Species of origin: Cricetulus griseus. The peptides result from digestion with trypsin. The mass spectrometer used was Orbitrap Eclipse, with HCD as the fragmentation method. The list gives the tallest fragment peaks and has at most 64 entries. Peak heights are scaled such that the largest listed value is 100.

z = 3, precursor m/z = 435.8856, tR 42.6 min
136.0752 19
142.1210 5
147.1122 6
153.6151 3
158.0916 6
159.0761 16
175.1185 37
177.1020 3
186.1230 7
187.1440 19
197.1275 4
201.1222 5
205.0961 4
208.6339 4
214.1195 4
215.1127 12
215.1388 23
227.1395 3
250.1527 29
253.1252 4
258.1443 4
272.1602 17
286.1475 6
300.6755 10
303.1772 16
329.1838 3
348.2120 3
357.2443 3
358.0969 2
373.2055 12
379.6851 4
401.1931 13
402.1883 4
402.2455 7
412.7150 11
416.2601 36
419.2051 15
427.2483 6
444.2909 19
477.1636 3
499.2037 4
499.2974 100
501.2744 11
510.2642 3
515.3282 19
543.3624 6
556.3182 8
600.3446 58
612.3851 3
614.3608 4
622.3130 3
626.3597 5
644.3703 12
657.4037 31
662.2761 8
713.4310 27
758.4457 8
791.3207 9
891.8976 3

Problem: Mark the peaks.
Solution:
y(1) +R: 175.12
y(2) +Q: 303.18
y(3) +I: 416.26
y(3)^2: 208.63
y(4) +V: 515.33
y(5) +E: 644.37
b(2) +GK: 186.12
b(6): 662.28
b(7) +E: 791.32
y(1)-NH3: 158.09
y(2)-NH3: 286.15
y(5)-H2O: 626.36
TDME internal: 477.16

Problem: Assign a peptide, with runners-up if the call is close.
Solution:
- GKTDMEEVIQR, probability 99%
Another precursor seems to contribute: LTNVAVVR, charge 2, m/z 436.27; its peaks: b(2) 215.14, y(4) 444.29, y(5) 543.36, y(6) 657.40, y(7) 758.45